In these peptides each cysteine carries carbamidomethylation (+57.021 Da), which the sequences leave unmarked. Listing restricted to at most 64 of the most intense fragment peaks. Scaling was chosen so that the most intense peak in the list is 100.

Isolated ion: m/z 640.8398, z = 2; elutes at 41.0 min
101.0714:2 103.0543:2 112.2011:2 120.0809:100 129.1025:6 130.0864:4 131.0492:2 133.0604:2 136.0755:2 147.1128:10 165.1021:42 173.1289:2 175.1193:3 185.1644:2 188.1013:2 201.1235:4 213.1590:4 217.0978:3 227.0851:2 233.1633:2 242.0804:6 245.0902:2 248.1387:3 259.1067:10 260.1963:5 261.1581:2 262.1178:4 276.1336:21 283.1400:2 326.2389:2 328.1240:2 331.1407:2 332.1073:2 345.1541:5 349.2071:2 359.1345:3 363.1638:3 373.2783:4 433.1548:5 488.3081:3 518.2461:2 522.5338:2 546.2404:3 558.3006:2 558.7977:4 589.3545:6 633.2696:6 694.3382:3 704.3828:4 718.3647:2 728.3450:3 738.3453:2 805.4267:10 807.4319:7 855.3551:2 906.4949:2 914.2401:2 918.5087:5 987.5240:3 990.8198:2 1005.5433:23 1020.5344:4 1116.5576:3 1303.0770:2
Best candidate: FQSLTDTDILK 99%
Calculated monoisotopic mass: 1279.6660 Da; Bond coverage: 9 of 10; Residues the ladder does not order: F1-Q2
Marked peaks:
ion	m/z
y1	147.1128
y2	260.1963
y3	373.2783
y4	488.3081
y5	589.3545
y6	704.3828
y7	805.4267
y8	918.5087
y9	1005.5433
b2	276.1336
b3	363.1638
y1-H2O	129.1025
y1-NH3	130.0864
y9-H2O	987.5240
y10-H2O++	558.3006
y10-NH3++	558.7977
b2-NH3	259.1067
b3-H2O	345.1541
b10-H2O	1116.5576
a2	248.1387
internal-SL-CO	173.1289
internal-SL	201.1235
internal-DTD	332.1073
internal-TDTD	433.1548
Imm-Q	101.0714
Imm-F	120.0809
Further peaks fit a co-eluting peptide: FNGGVIMDVTTK (2+), giving b2 262.1178, y3 349.2071, y6 694.3382, y7 807.4319, y8 906.4949, y10 1020.5344

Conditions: Proteolysis was carried out with trypsin. Run on Q Exactive HF, fragmented with HCD.